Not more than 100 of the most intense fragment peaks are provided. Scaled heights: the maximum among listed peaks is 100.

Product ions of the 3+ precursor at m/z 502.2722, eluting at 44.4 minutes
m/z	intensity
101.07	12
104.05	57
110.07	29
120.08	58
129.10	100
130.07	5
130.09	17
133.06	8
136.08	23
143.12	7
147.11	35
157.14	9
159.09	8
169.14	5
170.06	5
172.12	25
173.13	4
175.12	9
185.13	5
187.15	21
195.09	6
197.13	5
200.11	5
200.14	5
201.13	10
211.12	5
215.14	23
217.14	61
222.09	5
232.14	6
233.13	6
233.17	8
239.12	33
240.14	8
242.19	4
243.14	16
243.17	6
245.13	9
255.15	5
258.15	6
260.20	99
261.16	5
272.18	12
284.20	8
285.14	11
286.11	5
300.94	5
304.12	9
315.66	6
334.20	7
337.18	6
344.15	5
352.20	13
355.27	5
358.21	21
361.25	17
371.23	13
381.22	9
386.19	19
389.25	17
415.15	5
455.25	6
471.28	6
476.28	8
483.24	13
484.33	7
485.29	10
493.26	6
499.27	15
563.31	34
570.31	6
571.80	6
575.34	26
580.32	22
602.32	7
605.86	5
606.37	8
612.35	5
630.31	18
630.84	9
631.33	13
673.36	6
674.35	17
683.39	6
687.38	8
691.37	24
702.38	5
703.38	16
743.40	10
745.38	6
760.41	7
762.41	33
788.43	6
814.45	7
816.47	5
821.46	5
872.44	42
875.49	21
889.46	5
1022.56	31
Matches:
- MLTHFLAQSDTIK, 0.99
Modifications: none | Precursor mass error: +12.8 ppm | Matched intensity: 68% | Residues the ladder does not order: none
Peak identities: 147.11 (y_1 +K) | 260.20 (y_2 +I) | 361.25 (y_3 +T) | 476.28 (y_4 +D) | 563.31 (y_5 +S) | 691.37 (y_6 +Q) | 762.41 (y_7 +A) | 875.49 (y_8 +L) | 1022.56 (y_9 +F) | 580.32 (y_10^2 +H) | 630.84 (y_11^2 +T) | 687.38 (y_12^2 +L) | 245.13 (b_2 +ML) | 483.24 (b_4 +TH) | 630.31 (b_5 +F) | 315.66 (b_5^2) | 743.40 (b_6 +L) | 814.45 (b_7 +A) | 129.10 (y_1-H2O) | 130.09 (y_1-NH3) | 242.19 (y_2-H2O) | 243.17 (y_2-NH3) | 673.36 (y_6-H2O) | 674.35 (y_6-NH3) | 337.18 (y_6-H2O^2) | 745.38 (y_7-NH3) | 571.80 (y_10-NH3^2) | 217.14 (a_2) | 455.25 (a_4) | 602.32 (a_5) | 157.14 (int LA-CO) | 185.13 (int LA) | 187.15 (int LT-CO) | 197.13 (int LT-H2O) | 200.11 (int AQ) | 211.12 (int TH-CO) | 215.14 (int LT) | 233.17 (int FL-CO) | 239.12 (int TH) | 261.16 (int FL) | 285.14 (int HF) | 286.11 (int SDT-H2O) | 304.12 (int SDT) | 352.20 (int LTH) | 386.19 (int THF) | 499.27 (int LTHF) | 101.07 (Imm-Q) | 104.05 (Imm-M) | 110.07 (Imm-H) | 120.08 (Imm-F)

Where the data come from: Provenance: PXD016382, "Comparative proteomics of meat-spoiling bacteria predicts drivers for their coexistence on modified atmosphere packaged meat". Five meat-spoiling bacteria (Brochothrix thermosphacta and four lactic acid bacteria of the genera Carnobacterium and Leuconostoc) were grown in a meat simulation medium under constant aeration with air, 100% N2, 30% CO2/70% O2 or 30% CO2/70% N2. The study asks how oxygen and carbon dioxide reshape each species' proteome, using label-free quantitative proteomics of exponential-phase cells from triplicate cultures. Conditions of this sample: material: bacterial cells; medium: meat simulation medium; time: exponential growth phase. Digestion: trypsin. Instrument: Q Exactive HF-X, HCD.